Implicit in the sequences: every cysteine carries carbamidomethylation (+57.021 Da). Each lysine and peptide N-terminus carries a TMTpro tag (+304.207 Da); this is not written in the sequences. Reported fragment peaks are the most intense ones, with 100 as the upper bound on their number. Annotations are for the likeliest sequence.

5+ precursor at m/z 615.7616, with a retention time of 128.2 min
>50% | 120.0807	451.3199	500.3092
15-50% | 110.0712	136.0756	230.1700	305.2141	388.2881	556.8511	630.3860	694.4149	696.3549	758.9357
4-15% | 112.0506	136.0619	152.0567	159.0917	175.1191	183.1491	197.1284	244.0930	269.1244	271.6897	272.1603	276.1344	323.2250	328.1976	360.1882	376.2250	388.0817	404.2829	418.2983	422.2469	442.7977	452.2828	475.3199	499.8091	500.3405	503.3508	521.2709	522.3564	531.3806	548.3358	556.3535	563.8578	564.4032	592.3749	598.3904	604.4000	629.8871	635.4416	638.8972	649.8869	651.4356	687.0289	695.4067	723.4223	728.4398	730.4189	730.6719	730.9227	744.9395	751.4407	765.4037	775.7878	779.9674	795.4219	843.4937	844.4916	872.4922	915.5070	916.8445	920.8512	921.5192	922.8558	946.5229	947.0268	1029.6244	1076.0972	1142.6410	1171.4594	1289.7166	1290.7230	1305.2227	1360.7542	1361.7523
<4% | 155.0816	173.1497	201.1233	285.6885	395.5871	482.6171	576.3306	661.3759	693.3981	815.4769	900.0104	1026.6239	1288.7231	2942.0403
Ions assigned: 451.3199 [y(1) +K], 751.4407 [y(3) +HY], 376.2250 [y(3)++], 592.3749 [y(4)++ +K], 649.8869 [y(5)++ +D], 723.4223 [y(6)++ +F], 482.6171 [y(6)+++], 779.9674 [y(7)++ +I], 844.4916 [y(8)++ +E], 452.2828 [b(1) +F], 442.7977 [b(2)++ +K], 500.3092 [b(3)++ +D], 556.8511 [b(4)++ +I], 630.3860 [b(5)++ +F], 694.4149 [b(6)++ +Q], 758.9357 [b(7)++ +E], 815.4769 [b(8)++ +I], 946.5229 [b(10)++ +FD], 900.0104 [y(9)-NH3++], 548.3358 [b(4)-NH3++], 276.1344 [internal-FQ], 695.4067 [internal-FDK], 110.0712 [immonium H], 120.0807 [immonium F], 136.0756 [immonium Y], 305.2141 [whole tag], 947.0268 [b(10)++ M+1]
First choice: FKDIFQEIFDKHYK 0.99
Chemical formula: C122[13C]28H228N24[15N]8O35 | Theoretical neutral mass: 3073.7747 Da | Precursor error: -1.0 ppm | Bond coverage: 12 of 13 | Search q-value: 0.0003 | Measured neutral mass: 3073.772 Da | Residues the ladder does not order: H12-Y13

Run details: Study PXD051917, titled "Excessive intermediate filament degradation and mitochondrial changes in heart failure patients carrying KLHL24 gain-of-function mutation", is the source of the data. The sample comes from Homo sapiens. enzyme=trypsin. Acquisition: HCD on Orbitrap Exploris 480.